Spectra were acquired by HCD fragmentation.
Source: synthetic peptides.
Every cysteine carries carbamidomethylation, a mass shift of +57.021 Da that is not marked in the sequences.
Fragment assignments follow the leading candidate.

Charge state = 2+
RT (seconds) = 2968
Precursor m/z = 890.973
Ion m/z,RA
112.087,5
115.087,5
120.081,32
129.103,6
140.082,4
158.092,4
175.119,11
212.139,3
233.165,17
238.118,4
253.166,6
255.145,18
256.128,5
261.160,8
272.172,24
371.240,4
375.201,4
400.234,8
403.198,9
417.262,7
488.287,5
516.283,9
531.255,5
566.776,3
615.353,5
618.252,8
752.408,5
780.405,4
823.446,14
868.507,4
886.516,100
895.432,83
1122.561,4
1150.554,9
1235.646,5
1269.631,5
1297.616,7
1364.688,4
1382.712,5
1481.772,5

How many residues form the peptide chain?
The peptide is 15 residues long.

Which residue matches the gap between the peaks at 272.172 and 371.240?
Delta = 99.068; match: valine (V) (residue mass 99.068).

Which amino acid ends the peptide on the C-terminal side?
That is arginine (R).

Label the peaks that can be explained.
175.12 → y1 +R
272.17 → y2 +P
371.24 → y3 +V
886.52 → y8
1235.65 → y11 +SFD
1364.69 → y12 +E
261.16 → b2 +FL
417.26 → b3 +R
780.41 → b6 +ESF
895.43 → b7 +D
1150.55 → b10 +PSA
1297.62 → b11 +F
158.09 → y1-NH3
255.15 → y2-NH3
868.51 → y8-H2O
400.23 → b3-NH3
531.26 → b9-H2O++
566.78 → b10-H2O++
233.17 → a2
752.41 → a6
1122.56 → a10
1269.63 → a11
238.12 → int PSA-H2O
256.13 → int PSA
403.20 → int PSAF
516.28 → int PSAFL
615.35 → int PSAFLV
112.09 → immonium R-NH3
120.08 → immonium F

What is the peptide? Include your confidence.
FLRESFDPSAFLVPR (prob. 99%)

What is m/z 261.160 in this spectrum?
m/z 261.160 is assigned as b2, that is, the first 2 residues (FL), charge 1+.

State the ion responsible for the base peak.
Ion: y8. m/z: 886.516. Corresponds to the last 8 residues (PSAFLVPR), charge 1+.

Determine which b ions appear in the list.
b2, b3, b6, b7, b10 and b11.

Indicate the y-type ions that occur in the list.
y1, y2, y3, y8, y11 and y12.